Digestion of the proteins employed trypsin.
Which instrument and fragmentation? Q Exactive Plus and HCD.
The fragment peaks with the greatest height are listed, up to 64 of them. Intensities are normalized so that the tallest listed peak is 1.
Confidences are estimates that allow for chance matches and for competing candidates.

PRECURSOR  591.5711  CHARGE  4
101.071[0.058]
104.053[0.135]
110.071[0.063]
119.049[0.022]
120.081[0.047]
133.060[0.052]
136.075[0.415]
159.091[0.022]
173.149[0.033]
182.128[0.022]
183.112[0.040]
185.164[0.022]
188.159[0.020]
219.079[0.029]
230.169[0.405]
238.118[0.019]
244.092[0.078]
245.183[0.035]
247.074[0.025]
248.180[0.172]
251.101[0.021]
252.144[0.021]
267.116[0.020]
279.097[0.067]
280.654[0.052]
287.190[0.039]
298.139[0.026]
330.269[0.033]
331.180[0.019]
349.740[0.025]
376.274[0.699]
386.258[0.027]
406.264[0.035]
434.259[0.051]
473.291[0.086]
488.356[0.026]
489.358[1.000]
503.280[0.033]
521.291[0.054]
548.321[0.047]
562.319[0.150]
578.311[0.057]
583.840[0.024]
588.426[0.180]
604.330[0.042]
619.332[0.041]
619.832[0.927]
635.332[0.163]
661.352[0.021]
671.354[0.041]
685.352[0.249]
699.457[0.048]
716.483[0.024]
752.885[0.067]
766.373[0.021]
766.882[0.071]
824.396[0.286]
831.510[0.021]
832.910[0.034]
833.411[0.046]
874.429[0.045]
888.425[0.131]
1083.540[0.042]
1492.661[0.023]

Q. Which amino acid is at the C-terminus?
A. Lysine, i.e. K.

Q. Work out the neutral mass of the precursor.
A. A neutral mass of 2362.255 Da follows from (m/z − 1.00728) × 4.

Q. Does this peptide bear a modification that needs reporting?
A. Yes. Modification list: a TMT 6/10/11-plex tag on the N-terminus, a TMT 6/10/11-plex tag on K7 and a TMT 6/10/11-plex tag on K15.

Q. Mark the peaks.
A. [(489.358, "y2+"), (619.832, "b8++"), (376.274, "y1+"), (136.075, "immonium Y"), (230.169, "cleaved tag"), (824.396, "b11++"), (685.352, "b9++"), (588.426, "y3+"), (635.332, "b5+"), (562.319, "b7++"), (104.053, "immonium M"), (888.425, "b12++"), (473.291, "internal-K[+229.1629]D"), (244.092, "internal-DQ"), (766.882, "b10++"), (279.097, "internal-YD"), (101.071, "immonium Q"), (578.311, "b4+"), (521.291, "b3+"), (434.259, "b2+"), (699.457, "y4-NH3+"), (120.081, "immonium F"), (604.330, "internal-MK[+229.1629]D"), (287.190, "b1+"), (245.183, "y2++"), (406.264, "a2+"), (503.280, "b3-H2O+"), (219.079, "internal-DM-CO"), (247.074, "internal-DM"), (716.483, "y4+"), (251.101, "internal-YD-CO"), (831.510, "y5+"), (766.373, "b6+"), (661.352, "internal-GMK[+229.1629]D")]

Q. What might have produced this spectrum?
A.
1. [+229.1629]-GFSGGMK[+229.1629]DMYDQVLK[+229.1629] (prob. 99%)

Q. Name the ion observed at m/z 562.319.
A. m/z 562.319 is identified as b7++, representing the first 7 residues (GFSGGMK), charge 2+.

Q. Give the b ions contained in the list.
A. b1, b2, b3, b4, b5, b6, b7, b8, b9, b10, b11 and b12.

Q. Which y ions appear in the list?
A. y1, y2, y3, y4 and y5.

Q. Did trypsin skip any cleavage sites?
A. 1; cleavage was missed after K7.